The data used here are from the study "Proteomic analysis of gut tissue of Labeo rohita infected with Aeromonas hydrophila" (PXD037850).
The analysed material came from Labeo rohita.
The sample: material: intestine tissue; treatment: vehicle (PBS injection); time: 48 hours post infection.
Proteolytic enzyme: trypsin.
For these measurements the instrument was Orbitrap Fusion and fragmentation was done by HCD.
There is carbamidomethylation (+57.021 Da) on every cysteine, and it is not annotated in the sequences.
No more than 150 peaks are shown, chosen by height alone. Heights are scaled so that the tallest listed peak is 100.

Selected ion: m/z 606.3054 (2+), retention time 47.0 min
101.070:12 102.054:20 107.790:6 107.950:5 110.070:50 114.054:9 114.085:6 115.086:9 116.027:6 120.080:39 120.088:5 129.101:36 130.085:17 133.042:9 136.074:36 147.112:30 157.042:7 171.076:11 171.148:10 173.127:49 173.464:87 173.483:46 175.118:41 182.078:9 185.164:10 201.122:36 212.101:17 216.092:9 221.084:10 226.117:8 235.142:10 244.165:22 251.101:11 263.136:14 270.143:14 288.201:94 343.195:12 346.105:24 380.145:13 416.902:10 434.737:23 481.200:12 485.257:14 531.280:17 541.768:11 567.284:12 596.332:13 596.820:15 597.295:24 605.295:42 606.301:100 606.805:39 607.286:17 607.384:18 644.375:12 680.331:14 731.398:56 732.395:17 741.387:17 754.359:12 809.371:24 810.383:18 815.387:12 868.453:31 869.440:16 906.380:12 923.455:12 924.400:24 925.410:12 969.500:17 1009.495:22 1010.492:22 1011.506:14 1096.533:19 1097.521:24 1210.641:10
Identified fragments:
imm. Q 101.070
imm. E 102.054
imm. H 110.070
b1+ 114.054
y1+ 175.118
y2+ 288.201
y7++ 434.737
b4+ 481.200
y8++ 485.257
y4+ 531.280
precursor-H2O++ 597.295
precursor++ 606.301
precursor++ M+1 606.805
y5+ 644.375
y6+ 731.398
y6+ M+1 732.395
b7+ 809.371
y7+ 868.453
b8-H2O+ 906.380
b8+ 924.400
b8+ M+1 925.410
y8+ 969.500
Top hit: (ac)-AETHSLQDLR - 0.99
Modified residues: acetylation on the N-terminus
Calculated monoisotopic mass: 1210.5942 Da
Precursor mass error: +1.7 ppm
Explained intensity: 40%
Bonds covered: 9 of 9
From protein: R3H and coiled-coil domain-containing 1-like protein (ROHU_025679, A0A498MR57)
Position in protein: 2-11
Neutral mass: 1210.596 Da